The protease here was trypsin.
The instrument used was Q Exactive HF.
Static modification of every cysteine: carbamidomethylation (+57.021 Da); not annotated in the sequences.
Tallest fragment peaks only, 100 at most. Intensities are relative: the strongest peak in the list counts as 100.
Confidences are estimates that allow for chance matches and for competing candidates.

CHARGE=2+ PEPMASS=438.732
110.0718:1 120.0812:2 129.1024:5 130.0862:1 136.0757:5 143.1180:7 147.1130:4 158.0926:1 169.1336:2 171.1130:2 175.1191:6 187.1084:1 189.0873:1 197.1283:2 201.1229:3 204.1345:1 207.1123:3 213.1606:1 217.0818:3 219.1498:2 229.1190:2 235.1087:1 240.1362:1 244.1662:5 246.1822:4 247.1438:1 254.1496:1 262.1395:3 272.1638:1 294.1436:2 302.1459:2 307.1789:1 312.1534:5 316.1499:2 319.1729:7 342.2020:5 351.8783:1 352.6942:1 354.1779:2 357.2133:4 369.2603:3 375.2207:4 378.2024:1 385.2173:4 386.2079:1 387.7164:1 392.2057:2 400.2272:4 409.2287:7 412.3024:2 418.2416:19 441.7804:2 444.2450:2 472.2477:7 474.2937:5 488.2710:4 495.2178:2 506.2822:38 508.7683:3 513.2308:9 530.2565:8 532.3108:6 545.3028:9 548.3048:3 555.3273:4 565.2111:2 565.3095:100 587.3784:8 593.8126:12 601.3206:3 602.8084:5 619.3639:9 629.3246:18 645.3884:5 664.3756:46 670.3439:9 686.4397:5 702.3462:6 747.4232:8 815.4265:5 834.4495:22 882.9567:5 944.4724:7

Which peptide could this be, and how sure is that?
  DPVFVSGR (0.99)

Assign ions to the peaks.
- imm F, 120.0812
- y1-NH3, 158.0926
- y1, 175.1191
- b3-H2O, 294.1436
- y3-NH3, 302.1459
- b3, 312.1534
- y3, 319.1729
- y4-H2O, 400.2272
- y4, 418.2416
- y5, 565.3095
- y6, 664.3756
- b7, 702.3462

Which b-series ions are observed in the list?
b3 and b7.

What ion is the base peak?
At m/z 565.3095 the ion is y5, which denotes the last 5 residues (FVSGR), charge 1+.

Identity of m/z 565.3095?
m/z 565.3095 corresponds to y5, i.e. the last 5 residues (FVSGR), charge 1+.